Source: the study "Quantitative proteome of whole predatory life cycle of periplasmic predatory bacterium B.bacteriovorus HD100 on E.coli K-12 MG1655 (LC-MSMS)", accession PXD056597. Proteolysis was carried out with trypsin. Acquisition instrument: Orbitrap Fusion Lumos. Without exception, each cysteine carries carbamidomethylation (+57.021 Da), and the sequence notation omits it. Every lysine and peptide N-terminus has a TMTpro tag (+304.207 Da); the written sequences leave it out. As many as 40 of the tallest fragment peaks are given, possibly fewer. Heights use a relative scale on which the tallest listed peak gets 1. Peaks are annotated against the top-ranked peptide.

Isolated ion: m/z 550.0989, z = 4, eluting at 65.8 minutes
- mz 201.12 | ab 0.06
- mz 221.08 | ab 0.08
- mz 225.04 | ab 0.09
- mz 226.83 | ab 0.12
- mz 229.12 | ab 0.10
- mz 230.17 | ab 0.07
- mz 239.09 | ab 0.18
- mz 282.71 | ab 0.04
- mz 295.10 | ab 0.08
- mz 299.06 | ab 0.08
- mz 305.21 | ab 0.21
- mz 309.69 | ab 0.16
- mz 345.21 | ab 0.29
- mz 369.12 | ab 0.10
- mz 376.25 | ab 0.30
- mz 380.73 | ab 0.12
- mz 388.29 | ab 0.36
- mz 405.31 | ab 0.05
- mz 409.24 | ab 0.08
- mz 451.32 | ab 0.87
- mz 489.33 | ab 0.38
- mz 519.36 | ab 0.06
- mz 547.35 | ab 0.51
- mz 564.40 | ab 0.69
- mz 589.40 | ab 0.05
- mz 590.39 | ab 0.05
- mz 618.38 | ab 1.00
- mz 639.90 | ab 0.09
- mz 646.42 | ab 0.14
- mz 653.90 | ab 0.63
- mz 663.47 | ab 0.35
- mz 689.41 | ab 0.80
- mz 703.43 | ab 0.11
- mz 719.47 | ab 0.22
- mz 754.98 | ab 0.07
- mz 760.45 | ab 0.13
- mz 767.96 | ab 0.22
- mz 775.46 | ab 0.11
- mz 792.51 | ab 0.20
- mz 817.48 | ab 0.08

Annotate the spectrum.
| m/z | ion |
|---|---|
| 451.32 | y1 |
| 564.40 | y2 |
| 282.71 | y2²⁺ |
| 663.47 | y3 |
| 792.51 | y4 |
| 719.47 | y8²⁺ |
| 754.98 | y9²⁺ |
| 376.25 | b1 |
| 489.33 | b2 |
| 618.38 | b3 |
| 689.41 | b4 |
| 760.45 | b5 |
| 653.90 | b8²⁺ |
| 703.43 | b9²⁺ |
| 767.96 | b10²⁺ |
| 590.39 | a3 |
| 201.12 | int VE-CO |
| 229.12 | int VE |
| 547.35 | int GGK |
| 589.40 | int GKV |
| 646.42 | int GGKV |
| 305.21 | whole tag |

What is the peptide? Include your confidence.
1) AIEAAGGKVEVIK - 0.99

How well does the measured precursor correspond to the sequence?
The calculated m/z comes out at 550.0989, for an error of +0.1 ppm.

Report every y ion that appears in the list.
y1, y2, y3, y4, y8 and y9.

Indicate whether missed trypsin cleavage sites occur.
The count is 1, after K8.